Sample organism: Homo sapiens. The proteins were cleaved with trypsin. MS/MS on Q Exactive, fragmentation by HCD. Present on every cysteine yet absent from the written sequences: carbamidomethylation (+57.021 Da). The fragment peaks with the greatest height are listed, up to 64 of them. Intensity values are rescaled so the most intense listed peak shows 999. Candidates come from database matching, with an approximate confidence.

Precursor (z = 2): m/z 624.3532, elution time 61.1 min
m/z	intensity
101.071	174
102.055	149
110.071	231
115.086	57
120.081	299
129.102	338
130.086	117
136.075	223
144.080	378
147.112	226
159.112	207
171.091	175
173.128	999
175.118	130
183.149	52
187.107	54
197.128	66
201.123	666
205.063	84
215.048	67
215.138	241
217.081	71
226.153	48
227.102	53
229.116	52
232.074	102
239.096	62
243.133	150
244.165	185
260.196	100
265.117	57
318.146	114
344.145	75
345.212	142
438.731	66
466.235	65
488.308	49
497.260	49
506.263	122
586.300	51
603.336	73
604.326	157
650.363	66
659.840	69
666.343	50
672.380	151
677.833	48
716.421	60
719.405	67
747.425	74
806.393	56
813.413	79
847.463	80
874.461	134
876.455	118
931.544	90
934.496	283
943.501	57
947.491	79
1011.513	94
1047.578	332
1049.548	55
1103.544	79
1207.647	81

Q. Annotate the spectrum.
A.
ion	m/z
y1	147.112
y2	244.165
y3	345.212
y6	719.405
y7	847.463
y8	934.496
y9	1047.578
b2	201.123
y1-H2O	129.102
y1-NH3	130.086
y2-H2O	226.153
a2	173.128
Imm-Q	101.071
Imm-F	120.081

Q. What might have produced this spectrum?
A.
  TVLSQNLFTPK (almost certain, 99%)

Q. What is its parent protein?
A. Dolichyl-diphosphooligosaccharide--protein glycosyltransferase subunit 2 (RPN2, P04844), residues 513 to 523.